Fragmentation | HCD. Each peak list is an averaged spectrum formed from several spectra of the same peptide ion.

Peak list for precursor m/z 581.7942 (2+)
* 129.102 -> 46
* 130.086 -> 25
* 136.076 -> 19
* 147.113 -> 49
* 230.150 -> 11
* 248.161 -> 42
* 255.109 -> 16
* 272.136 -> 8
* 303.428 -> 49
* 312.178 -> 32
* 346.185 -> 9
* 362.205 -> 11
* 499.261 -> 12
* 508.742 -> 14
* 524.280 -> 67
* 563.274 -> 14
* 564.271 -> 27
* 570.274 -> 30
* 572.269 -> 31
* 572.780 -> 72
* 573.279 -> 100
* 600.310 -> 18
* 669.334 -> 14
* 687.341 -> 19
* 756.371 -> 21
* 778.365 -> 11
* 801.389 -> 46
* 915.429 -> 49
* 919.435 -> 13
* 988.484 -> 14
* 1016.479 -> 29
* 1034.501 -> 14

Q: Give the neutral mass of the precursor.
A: Neutral mass: 1161.574 Da; formula: (m/z − 1.00728) × 2.

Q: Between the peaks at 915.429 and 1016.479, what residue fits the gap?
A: The gap amounts to 101.050; the matching residue is threonine (T) at residue mass 101.048.

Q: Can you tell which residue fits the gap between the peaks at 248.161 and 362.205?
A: They sit 114.044 apart, and that matches asparagine (N) (residue mass 114.043).

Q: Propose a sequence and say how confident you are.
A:
* DRLNTSNNTK (confidence 0.99)

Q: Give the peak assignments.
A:
129.102 → y1-H2O
130.086 → y1-NH3
147.113 → y1
230.150 → y2-H2O
248.161 → y2
255.109 → b2-NH3
272.136 → b2
362.205 → y3
499.261 → b4
508.742 → b9^2+
524.280 → y9^2+
563.274 → y5
572.780 → precursor-H2O^2+
573.279 → precursor-NH3^2+
600.310 → b5
669.334 → b6-H2O
687.341 → b6
778.365 → y7
801.389 → b7
915.429 → b8
988.484 → a9
1016.479 → b9